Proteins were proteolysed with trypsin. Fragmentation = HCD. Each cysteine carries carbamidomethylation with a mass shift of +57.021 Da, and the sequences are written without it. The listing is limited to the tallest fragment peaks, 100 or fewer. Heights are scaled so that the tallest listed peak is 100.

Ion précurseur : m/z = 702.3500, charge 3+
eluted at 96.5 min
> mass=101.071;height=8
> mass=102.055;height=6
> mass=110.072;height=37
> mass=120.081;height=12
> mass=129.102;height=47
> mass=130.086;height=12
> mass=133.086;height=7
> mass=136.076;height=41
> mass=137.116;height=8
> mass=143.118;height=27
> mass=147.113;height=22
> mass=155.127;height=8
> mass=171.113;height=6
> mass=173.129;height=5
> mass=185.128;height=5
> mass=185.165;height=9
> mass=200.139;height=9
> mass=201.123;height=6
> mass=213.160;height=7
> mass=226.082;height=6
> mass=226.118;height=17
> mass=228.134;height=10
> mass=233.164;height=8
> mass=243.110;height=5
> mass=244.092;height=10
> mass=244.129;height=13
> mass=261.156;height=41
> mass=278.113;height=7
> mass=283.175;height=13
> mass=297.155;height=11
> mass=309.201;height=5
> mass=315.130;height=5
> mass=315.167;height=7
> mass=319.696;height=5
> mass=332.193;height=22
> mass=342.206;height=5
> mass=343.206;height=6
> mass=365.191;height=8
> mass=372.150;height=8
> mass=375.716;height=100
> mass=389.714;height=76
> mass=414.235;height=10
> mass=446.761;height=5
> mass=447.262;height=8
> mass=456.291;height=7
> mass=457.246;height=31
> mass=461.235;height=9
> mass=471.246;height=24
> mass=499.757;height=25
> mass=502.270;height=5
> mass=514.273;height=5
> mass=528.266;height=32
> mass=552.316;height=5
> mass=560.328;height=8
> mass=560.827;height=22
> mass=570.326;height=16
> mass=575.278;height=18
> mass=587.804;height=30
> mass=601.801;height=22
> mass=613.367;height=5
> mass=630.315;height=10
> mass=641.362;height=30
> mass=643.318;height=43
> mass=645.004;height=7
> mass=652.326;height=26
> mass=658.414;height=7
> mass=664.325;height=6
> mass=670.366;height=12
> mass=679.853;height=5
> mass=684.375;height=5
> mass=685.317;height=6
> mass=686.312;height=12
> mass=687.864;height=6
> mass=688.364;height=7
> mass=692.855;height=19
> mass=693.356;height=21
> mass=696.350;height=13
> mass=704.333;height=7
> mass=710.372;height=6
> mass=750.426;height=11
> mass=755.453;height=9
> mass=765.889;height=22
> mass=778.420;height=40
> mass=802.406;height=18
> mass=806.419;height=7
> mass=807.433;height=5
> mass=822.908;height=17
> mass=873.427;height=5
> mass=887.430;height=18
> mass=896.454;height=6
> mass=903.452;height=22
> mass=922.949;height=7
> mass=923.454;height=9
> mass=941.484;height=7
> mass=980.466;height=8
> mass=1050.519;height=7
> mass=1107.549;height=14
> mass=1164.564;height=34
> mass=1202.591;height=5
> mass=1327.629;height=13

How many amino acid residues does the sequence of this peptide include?
It has 19 residues.

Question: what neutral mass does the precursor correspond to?
2104.028 Da, from (m/z − 1.00728) × 3.

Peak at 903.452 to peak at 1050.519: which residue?
The gap amounts to 147.067; the matching residue is phenylalanine (F) at residue mass 147.068.

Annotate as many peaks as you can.
immonium Q (101.071), immonium E (102.055), immonium H (110.072), immonium F (120.081), y1-H2O (129.102), y1-NH3 (130.086), immonium Y (136.076), y1 (147.113), int TV-CO (173.129), int KA (200.139), int TV (201.123), int NE-H2O (226.082), int VQ (228.134), int QN (243.110), int NE (244.092), y2-NH3 (244.129), y2 (261.156), int YGG (278.113), int NEA (315.130), a3 (315.167), y3 (332.193), int QNE (372.150), b7²⁺ (389.714), y4 (461.235), b8²⁺ (471.246), b9²⁺ (499.757), b10²⁺ (528.266), b5-H2O (552.316), b5 (570.326), y5 (575.278), b11²⁺ (601.801), a6 (613.367), b6 (641.362), b12-H2O²⁺ (643.318), b12²⁺ (652.326), y6-NH3 (686.312), b13-H2O²⁺ (692.855), b13-H2O²⁺ isotope (693.356), p-H2O³⁺ (696.350), a7 (750.426), b14²⁺ (765.889), b7 (778.420), y7 (802.406), b15²⁺ (822.908), y16-NH3²⁺ (873.427), b16²⁺ (887.430), y8 (903.452), b17²⁺ (922.949), b17²⁺ isotope (923.454), b8 (941.484), y9 (1050.519), y10 (1107.549), y11 (1164.564), b11 (1202.591), y12 (1327.629)

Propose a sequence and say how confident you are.
[Acetyl]-GDKVKAHYGGFTVQNEANK
Estimated probability: 99%

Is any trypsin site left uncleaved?
Yes; the enzyme missed 2, after K3 and K5.

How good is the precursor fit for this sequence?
-2.7 ppm, based on a calculated m/z of 702.3519.

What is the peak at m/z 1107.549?
You are looking at y10 at m/z 1107.549, which corresponds to the last 10 residues (GFTVQNEANK), charge 1+.